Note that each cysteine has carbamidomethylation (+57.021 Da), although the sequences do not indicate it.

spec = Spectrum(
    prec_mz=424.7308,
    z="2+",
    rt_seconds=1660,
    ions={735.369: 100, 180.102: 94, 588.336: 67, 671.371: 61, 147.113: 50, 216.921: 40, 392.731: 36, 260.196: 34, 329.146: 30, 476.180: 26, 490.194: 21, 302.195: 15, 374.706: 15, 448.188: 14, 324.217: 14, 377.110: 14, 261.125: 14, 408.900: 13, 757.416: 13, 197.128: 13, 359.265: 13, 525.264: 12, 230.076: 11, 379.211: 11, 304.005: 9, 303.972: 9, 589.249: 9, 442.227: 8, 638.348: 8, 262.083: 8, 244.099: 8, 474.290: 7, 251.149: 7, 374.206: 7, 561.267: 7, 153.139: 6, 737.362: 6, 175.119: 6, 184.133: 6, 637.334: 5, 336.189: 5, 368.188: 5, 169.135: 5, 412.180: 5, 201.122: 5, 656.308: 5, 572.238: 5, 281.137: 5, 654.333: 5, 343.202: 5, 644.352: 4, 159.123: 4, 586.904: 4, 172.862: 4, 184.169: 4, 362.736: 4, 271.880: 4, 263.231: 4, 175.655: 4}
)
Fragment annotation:
mz,ion
147.11,y1
260.20,y2
359.27,y3
474.29,y4
588.34,y5
735.37,y6
368.19,y6++
261.13,b2
490.19,b4
671.37,y6-CH4SO
336.19,y6-CH4SO++
197.13,b2-CH4SO
525.26,b5-CH4SO
572.24,b5-NH3
638.35,b6-CH4SO
392.73,precursor-CH4SO++
329.15,int NDV
377.11,int M[Oxidation]ND
442.23,int NDVI
476.18,int M[Oxidation]NDV
Match: IM[Oxidation]NDVIK
Certainty: 99%
Monoisotopic mass: 847.4473 Da | Error: -0.3 ppm | Share of listed intensity explained: 57% | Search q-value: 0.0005 | Protein: Syntaxin-binding protein 1 (stxbp1a, A0A0R4IQM9) | Species: Danio rerio | Measured neutral mass: 847.447 Da

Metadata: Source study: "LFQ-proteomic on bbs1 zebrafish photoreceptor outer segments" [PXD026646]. The sample was taken from Danio rerio. Conditions of this sample: material: photoreceptor outer segments (retina); genotype: bbs1 knockout; time: adult, 5 months; extract: sucrose gradient enriched outer segments. Protease: trypsin. Acquisition details: instrument Q Exactive HF, fragmentation HCD.